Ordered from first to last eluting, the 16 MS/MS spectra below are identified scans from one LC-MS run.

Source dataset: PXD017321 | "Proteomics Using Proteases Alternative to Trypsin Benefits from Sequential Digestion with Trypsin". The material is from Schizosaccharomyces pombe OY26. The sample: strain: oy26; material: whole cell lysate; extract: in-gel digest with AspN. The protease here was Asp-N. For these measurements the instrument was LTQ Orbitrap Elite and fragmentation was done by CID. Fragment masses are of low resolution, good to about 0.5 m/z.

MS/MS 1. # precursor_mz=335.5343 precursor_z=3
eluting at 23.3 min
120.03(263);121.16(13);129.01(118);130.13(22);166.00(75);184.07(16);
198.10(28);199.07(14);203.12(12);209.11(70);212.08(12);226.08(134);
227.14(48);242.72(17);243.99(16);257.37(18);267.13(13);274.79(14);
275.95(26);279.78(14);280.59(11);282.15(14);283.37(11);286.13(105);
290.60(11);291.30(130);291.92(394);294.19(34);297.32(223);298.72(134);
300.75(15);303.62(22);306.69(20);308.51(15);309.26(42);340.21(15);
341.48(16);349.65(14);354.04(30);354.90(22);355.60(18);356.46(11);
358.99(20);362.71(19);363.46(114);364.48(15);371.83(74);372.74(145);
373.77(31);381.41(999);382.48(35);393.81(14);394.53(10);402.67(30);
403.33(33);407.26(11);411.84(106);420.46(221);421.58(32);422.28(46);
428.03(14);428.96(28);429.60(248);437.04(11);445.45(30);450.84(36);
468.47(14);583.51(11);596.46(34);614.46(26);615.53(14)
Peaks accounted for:
166.00	y1 +F
294.19	y2 +K
422.28	y3 +K
381.41	y6^2 +PNK
445.45	y7^2 +K
297.32	y7^3
291.92	b5^2
420.46	b7^2 +KK
226.08	b2-H2O
120.03	immonium F
Top candidate: DKPNKKKF, 0.99
Monoisotopic mass: 1003.5815 Da
Precursor error: -0.4 ppm
Organism: Schizosaccharomyces pombe

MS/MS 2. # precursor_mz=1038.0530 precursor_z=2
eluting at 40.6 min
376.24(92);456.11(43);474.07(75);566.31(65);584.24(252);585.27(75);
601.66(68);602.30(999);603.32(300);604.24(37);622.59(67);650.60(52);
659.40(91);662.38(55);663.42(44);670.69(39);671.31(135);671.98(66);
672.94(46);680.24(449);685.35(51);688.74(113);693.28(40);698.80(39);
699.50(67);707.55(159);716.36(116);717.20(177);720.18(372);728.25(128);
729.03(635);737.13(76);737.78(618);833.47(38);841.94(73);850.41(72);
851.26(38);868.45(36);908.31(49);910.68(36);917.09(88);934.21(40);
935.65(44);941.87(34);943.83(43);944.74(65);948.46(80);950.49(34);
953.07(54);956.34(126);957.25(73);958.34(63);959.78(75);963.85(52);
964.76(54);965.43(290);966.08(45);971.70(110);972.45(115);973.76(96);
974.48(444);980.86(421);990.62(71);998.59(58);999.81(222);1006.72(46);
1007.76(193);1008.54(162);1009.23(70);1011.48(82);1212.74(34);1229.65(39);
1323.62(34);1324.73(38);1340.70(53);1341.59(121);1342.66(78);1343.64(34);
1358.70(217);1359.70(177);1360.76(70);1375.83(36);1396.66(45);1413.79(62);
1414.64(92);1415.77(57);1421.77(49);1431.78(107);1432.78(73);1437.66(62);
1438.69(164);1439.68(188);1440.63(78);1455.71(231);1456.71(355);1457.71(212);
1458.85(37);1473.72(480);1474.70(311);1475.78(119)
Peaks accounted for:
376.24	y3 +TQK
602.30	y5 +PE
717.20	y6 +D
980.86	y16^2
1229.65	b10
1358.70	b11 +E
1473.72	b12 +D
971.70	y16-H2O^2
566.31	b5-H2O
1340.70	b11-H2O
1341.59	b11-NH3
1455.71	b12-H2O
1456.71	b12-NH3
584.24	b5 or y5-H2O
603.32	y5 isotope
1342.66	b11-NH3 isotope
1359.70	b11 isotope
1457.71	b12-NH3 isotope
1474.70	b12 isotope
Top candidate: DAKRLIGRRYEDPETQK, 0.99
Monoisotopic mass: 2074.0919 Da
Precursor error: -0.2 ppm
Organism: Schizosaccharomyces pombe

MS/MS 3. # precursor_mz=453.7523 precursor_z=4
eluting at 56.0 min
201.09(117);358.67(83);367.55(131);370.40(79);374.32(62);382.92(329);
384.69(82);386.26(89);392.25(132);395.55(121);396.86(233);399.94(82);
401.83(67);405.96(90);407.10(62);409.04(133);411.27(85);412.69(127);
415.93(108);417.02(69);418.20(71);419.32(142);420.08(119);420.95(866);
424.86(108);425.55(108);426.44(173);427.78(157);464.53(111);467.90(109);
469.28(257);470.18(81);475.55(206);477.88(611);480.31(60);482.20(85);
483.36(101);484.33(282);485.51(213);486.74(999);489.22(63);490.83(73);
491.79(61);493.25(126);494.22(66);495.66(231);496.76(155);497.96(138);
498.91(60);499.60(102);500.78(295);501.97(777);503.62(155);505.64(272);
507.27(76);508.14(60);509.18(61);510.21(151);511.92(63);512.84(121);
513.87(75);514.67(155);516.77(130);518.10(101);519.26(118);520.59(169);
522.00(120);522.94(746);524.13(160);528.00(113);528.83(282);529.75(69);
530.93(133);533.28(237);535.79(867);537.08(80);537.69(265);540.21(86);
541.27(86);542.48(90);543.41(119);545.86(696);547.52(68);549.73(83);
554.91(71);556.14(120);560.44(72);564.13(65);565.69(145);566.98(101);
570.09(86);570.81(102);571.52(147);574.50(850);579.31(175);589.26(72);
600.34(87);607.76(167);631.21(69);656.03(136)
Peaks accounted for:
501.97	y9^2
484.33	b4
405.96	b8^2
522.94	b10^2 +YA
Top candidate: DIRVPGTAYATLRGHKG, 0.99
Monoisotopic mass: 1810.9802 Da
Precursor error: -0.1 ppm
Organism: Schizosaccharomyces pombe

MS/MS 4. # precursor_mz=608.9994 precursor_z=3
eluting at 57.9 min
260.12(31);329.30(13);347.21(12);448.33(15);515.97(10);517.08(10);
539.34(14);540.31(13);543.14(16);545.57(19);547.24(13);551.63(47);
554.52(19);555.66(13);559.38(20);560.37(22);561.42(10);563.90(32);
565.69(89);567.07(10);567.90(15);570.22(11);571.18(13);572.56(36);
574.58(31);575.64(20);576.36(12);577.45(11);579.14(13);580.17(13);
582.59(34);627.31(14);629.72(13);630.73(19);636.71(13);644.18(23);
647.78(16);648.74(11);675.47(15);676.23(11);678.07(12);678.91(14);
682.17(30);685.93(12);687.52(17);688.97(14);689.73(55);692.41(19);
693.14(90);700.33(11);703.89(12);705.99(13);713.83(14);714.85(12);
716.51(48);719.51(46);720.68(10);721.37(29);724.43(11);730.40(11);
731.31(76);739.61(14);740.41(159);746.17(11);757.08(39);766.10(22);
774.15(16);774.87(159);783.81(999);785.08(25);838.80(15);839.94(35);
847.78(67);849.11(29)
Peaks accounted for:
551.63	y11^2
740.41	y14^2 +TFE
847.78	y16^2 +KS
565.69	y16^3
839.94	b16^2
783.81	y15^2 or b15^2
Top candidate: MKSTFEAAGRVAKGMLK, 0.99
Monoisotopic mass: 1823.9750 Da
Precursor error: +0.8 ppm
Organism: Schizosaccharomyces pombe

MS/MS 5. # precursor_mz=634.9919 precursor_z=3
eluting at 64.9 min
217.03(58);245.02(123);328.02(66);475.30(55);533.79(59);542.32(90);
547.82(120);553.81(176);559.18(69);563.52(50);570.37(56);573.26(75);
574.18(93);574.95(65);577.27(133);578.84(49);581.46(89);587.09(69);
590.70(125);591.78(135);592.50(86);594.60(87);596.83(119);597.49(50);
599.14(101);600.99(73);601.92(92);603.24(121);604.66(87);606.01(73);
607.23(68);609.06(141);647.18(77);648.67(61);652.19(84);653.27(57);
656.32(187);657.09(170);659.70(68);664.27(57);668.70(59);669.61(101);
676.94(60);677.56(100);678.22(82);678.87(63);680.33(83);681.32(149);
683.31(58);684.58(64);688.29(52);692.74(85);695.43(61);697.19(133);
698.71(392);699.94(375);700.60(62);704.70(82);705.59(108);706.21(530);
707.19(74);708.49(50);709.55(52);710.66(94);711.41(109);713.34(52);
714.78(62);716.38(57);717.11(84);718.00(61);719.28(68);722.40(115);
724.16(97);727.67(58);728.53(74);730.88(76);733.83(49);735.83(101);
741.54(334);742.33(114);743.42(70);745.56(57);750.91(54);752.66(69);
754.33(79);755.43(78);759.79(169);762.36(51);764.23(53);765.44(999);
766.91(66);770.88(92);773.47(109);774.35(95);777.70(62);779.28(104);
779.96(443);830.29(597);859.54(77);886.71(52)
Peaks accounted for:
570.37	y5
754.33	y7 +IA
542.32	y10^2 +NSK
591.78	y11^2 +V
656.32	y12^2 +E
706.21	y13^2 +V
779.28	y14^2 +F
830.29	y15^2 +T
245.02	b2 +DE
574.18	b5-H2O
Top candidate: DETFVEVNSKIAKATHN, 0.99
Monoisotopic mass: 1901.9483 Da
Precursor error: +2.9 ppm
Organism: Schizosaccharomyces pombe

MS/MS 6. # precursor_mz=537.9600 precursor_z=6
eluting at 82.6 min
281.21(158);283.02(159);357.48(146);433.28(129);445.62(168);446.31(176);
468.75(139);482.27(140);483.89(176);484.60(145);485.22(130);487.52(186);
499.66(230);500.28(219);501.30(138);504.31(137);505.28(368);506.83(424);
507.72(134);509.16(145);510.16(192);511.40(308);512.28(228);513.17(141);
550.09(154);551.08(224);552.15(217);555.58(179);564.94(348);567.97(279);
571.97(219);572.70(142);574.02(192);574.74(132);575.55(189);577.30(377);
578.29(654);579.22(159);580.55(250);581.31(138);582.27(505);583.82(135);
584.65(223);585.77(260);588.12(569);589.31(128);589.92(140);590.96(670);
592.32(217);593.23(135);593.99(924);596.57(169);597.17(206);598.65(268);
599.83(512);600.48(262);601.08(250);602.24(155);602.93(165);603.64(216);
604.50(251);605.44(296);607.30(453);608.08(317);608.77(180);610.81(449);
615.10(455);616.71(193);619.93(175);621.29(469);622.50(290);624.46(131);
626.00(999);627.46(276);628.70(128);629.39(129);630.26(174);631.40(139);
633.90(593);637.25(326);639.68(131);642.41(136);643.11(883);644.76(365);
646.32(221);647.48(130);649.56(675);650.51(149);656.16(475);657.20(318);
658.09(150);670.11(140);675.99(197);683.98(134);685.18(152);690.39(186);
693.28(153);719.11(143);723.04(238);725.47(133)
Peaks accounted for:
446.31	y3 +WLK
577.30	y4 +M
690.39	y5 +L
Top candidate: DSRKITYRKPGFLESFVEHNKLMWLK, 0.90
Monoisotopic mass: 3221.7172 Da
Precursor error: -0.3 ppm
Organism: Schizosaccharomyces pombe

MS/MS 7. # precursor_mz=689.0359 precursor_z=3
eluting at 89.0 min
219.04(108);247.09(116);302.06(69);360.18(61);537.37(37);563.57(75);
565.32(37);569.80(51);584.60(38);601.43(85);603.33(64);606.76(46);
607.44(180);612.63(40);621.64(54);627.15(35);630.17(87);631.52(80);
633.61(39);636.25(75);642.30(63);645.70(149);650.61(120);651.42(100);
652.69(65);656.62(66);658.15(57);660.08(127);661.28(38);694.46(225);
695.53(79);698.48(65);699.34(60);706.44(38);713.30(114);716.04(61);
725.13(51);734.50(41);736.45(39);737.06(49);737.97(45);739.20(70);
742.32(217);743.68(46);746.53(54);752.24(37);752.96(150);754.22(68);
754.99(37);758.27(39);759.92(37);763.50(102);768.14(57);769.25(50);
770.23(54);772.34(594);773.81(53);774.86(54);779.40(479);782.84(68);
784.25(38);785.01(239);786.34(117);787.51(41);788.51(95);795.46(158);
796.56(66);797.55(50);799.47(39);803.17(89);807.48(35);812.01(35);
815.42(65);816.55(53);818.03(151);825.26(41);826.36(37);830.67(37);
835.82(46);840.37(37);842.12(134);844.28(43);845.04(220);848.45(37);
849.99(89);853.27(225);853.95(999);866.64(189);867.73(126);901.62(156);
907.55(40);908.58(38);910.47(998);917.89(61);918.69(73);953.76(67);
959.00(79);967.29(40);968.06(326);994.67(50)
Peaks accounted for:
694.46	y6
795.46	y7 +T
866.64	y8 +A
994.67	y9 +K
630.17	y11^2 +TY
772.34	y13^2 +FH
853.95	y14^2 +Y
910.47	y15^2 +L
247.09	b2 +DM
360.18	b3 +L
807.48	b6 +YFH
219.04	a2
779.40	a6
695.53	y6 isotope
796.56	y7 isotope
867.73	y8 isotope
Top candidate: DMLYFHTYKATPRPLVL, 0.99
Monoisotopic mass: 2064.0867 Da
Precursor error: -0.4 ppm
Organism: Schizosaccharomyces pombe

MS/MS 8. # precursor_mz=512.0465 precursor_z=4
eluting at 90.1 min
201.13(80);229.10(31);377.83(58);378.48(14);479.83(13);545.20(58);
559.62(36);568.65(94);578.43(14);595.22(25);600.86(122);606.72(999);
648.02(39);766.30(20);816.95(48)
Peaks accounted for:
377.83	y7^2
816.95	y15^2
568.65	y16^3 +A
606.72	y17^3 +N
229.10	b2 +DI
201.13	a2
Top candidate: DINATTFKATIDPVAKVLK, 0.90
Monoisotopic mass: 2044.1568 Da
Precursor error: +0.0 ppm
Organism: Schizosaccharomyces pombe

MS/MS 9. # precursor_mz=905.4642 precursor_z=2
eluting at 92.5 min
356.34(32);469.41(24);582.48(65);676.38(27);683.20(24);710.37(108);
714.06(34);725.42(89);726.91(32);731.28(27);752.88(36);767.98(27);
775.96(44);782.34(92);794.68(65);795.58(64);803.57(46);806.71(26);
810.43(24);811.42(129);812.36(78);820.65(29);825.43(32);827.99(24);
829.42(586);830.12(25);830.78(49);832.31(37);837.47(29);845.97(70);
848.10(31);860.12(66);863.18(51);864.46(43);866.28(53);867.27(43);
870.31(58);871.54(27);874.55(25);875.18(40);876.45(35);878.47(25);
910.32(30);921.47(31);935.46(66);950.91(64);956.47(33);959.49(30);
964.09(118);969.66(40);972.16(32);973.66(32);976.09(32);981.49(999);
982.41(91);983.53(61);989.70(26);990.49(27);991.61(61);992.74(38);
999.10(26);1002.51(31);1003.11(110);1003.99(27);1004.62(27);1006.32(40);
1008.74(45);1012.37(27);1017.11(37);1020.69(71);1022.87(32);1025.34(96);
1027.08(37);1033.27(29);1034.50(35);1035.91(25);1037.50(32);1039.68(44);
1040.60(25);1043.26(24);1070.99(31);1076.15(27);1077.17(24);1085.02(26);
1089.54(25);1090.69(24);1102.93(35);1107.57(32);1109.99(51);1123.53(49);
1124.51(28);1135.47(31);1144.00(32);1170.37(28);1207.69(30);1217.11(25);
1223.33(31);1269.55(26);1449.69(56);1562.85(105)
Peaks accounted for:
829.42	y7
683.20	b8
811.42	b9 +K
981.49	b11 +AV
1207.69	b13 +PE
1449.69	b15 +EL
725.42	b15^2
1562.85	b16 +L
782.34	b16^2
864.46	b10-H2O
982.41	b11 isotope
Top candidate: DAPAAGEAKAVPEELLQT, 0.99
Monoisotopic mass: 1808.9156 Da
Precursor error: -1.0 ppm
Organism: Schizosaccharomyces pombe

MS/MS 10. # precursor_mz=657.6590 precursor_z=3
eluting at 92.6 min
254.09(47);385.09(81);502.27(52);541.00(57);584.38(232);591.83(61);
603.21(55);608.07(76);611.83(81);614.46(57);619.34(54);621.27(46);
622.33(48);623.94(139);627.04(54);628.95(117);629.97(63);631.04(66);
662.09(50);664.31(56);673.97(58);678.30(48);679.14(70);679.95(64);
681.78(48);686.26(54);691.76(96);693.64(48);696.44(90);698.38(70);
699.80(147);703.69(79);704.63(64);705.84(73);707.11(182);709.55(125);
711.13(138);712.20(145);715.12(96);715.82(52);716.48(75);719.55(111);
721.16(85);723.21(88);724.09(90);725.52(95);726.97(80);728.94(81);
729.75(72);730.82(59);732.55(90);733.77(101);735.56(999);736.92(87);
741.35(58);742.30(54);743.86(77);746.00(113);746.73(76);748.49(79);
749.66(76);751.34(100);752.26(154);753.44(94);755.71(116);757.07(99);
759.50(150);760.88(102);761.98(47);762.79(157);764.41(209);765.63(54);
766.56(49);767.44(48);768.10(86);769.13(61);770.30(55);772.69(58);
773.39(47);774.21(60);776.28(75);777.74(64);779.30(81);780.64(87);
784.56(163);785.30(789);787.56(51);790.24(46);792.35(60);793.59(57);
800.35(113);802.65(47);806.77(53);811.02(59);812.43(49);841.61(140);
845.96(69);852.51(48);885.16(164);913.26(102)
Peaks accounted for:
603.21	y5
716.48	y6 +I
707.11	y12^2
735.56	y13^2 +G
785.30	y14^2 +V
841.61	y15^2 +I
885.16	y16^2 +S
502.27	b5
913.26	b17^2
385.09	b4-H2O
Top candidate: DSSIVGVMIESHINEGRQ, 0.99
Monoisotopic mass: 1969.9527 Da
Precursor error: +1.2 ppm
Organism: Schizosaccharomyces pombe

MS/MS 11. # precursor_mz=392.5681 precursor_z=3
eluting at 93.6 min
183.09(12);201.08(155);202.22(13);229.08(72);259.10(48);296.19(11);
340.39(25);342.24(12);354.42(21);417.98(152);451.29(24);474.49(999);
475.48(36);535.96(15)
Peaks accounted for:
451.29	y3 +LRY
417.98	y6^2 +NRL
474.49	y7^2 +L
229.08	b2 +DL
342.24	b3 +L
201.08	a2
Top candidate: DLLNRLLRY, 0.90
Monoisotopic mass: 1174.6822 Da
Precursor error: +0.2 ppm
Organism: Schizosaccharomyces pombe

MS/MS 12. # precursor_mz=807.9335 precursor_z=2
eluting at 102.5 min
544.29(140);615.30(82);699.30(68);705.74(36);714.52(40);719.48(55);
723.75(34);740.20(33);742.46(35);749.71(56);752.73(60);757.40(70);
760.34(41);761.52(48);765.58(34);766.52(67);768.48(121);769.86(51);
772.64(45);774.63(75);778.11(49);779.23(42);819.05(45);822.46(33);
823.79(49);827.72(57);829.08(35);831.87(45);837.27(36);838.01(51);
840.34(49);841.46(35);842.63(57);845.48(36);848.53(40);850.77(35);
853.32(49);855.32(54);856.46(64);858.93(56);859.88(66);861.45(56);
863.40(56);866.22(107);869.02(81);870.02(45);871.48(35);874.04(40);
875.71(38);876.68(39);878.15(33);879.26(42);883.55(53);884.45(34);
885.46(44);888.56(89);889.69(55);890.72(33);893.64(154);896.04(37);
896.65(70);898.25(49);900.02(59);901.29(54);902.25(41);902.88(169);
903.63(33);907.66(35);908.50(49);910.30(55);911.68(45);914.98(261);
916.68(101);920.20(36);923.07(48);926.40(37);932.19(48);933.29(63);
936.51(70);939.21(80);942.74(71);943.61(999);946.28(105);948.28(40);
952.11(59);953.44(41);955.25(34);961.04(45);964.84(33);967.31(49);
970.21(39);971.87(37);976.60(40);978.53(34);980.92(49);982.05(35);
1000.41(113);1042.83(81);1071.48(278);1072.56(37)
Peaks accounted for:
544.29	y5
615.30	y6 +A
1000.41	b10
1071.48	b11 +A
1072.56	b11 isotope
Top candidate: DVGSKVISDVAPLESV, 0.90
Monoisotopic mass: 1613.8512 Da
Precursor error: +0.8 ppm
Organism: Schizosaccharomyces pombe

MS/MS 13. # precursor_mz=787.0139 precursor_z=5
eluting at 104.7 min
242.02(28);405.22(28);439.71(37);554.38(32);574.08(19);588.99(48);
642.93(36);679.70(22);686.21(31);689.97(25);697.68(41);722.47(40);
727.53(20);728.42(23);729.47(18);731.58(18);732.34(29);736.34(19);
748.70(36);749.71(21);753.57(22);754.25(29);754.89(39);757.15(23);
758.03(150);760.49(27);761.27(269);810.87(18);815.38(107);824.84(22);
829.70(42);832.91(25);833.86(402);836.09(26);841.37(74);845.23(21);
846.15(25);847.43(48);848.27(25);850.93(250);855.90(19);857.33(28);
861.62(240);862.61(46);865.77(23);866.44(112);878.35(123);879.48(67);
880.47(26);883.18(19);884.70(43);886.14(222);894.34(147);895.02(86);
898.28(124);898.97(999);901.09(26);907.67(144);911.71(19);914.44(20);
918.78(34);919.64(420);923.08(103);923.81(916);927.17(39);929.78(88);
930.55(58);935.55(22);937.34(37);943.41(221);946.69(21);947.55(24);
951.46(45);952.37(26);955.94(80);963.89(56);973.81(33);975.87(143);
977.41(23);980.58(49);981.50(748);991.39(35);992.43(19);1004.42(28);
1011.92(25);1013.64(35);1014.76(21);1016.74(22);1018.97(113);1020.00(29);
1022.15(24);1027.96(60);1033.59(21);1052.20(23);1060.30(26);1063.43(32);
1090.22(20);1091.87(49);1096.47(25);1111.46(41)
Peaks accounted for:
405.22	y3 +VRM
761.27	y6 +NLE
1033.59	y9 +GSK
815.38	y14^2
242.02	b2 +[Acetyl]-AQ
554.38	b5 +VGR
878.35	b8 +PNI
879.48	b8 isotope
Top candidate: [Acetyl]-AQVGRPNILNATDEDIKQLLAANC[Carbamidomethyl]HIGSKNLEVRM, 0.98
Monoisotopic mass: 3930.0204 Da
Precursor error: +3.2 ppm
Organism: Schizosaccharomyces pombe

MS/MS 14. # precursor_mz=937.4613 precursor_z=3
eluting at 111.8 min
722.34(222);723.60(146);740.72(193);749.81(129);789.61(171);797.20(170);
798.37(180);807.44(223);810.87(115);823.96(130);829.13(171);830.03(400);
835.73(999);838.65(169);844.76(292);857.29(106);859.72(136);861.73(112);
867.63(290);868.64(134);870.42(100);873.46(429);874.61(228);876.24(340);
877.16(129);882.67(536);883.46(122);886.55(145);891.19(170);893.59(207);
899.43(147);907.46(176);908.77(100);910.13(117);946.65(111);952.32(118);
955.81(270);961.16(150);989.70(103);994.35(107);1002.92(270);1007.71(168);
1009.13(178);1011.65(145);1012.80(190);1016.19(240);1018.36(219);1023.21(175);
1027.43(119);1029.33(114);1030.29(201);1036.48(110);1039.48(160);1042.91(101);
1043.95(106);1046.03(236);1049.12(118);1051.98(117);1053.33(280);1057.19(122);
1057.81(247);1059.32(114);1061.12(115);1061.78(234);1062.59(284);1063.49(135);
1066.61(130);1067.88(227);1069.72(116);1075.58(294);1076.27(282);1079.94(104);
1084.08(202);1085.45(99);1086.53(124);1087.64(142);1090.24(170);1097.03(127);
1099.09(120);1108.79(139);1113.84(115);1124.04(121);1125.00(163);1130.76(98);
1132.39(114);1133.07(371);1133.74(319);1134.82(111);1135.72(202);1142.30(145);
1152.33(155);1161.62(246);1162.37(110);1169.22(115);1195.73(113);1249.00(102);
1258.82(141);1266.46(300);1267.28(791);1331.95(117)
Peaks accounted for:
907.46	y16^2
722.34	b6
946.65	b16^2
1075.58	b18^2 +EE
1133.07	b19^2 +D
1161.62	b20^2 +G
1266.46	b22^2 +PI
873.46	b15-H2O^2
882.67	b15^2 or b23^3
Top candidate: DSSRFEKFSFTFNGLKEEDGPILF, 0.90
Monoisotopic mass: 2809.3599 Da
Precursor error: +0.8 ppm
Organism: Schizosaccharomyces pombe

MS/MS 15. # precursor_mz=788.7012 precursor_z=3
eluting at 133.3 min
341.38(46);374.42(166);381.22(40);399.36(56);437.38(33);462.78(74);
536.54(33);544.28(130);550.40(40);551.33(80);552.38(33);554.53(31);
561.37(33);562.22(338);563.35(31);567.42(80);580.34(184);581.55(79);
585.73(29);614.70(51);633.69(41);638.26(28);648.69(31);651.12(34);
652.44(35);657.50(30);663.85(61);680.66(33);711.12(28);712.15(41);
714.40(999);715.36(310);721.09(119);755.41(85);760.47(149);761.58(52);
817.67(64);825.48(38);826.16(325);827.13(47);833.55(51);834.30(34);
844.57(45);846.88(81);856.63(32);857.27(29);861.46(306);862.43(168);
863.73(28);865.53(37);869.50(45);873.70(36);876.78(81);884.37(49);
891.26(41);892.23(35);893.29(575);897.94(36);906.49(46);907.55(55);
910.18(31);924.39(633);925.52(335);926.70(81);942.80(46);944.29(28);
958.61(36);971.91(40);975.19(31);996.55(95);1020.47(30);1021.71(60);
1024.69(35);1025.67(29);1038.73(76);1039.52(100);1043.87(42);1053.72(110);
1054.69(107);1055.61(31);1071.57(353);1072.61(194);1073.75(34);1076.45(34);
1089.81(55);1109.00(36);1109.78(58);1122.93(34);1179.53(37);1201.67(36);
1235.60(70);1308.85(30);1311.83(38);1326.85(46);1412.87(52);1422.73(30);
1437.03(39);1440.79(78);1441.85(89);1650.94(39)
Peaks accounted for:
374.42	y3 +PEE
714.40	y6 +PEN
924.39	y8 +PI
1053.72	y9 +E
580.34	b5
1038.73	b9
1311.83	b11 +SW
1440.79	b12 +E
721.09	b12^2
1650.94	b14 +PI
826.16	b14^2
906.49	y8-H2O
399.36	b4-H2O
562.22	b5-H2O
760.47	b13-H2O^2
715.36	y6 isotope
925.52	y8 isotope
Top candidate: DVTTYPITFSWEPIPENPEE, 0.90
Monoisotopic mass: 2363.0845 Da
Precursor error: -1.2 ppm
Organism: Schizosaccharomyces pombe

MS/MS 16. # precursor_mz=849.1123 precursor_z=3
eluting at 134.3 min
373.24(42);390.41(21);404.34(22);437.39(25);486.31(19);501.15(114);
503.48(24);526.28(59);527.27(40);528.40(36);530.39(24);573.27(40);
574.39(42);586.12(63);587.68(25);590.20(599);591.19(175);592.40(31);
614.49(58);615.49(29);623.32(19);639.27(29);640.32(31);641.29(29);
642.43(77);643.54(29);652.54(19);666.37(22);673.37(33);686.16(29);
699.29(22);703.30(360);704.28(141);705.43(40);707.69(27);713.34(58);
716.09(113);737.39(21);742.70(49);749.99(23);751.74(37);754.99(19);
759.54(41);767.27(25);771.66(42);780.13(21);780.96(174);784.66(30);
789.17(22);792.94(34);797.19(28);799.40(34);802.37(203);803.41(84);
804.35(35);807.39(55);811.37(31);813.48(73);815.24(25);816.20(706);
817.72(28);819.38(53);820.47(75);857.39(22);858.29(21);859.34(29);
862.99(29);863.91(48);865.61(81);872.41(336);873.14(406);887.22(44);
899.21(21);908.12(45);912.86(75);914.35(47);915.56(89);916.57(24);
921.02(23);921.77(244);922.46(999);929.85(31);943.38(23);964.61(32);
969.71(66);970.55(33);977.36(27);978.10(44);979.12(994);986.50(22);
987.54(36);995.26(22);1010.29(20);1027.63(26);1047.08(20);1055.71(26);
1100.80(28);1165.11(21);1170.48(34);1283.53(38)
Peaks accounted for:
590.20	y5
703.30	y6 +L
802.37	y7 +V
915.56	y8 +I
986.50	y9 +A
799.40	b8
1170.48	b11 +IEE
716.09	b13^2 +LF
816.20	b15^2 +EA
872.41	b16^2 +I
922.46	b17^2 +V
591.19	y5 isotope
704.28	y6 isotope
803.41	y7 isotope
916.57	y8 isotope
Top candidate: DIGGLSKQIEELFEAIVLPM[Oxidation]QQA, 0.99
Monoisotopic mass: 2544.3145 Da
Precursor error: +0.2 ppm
Organism: Schizosaccharomyces pombe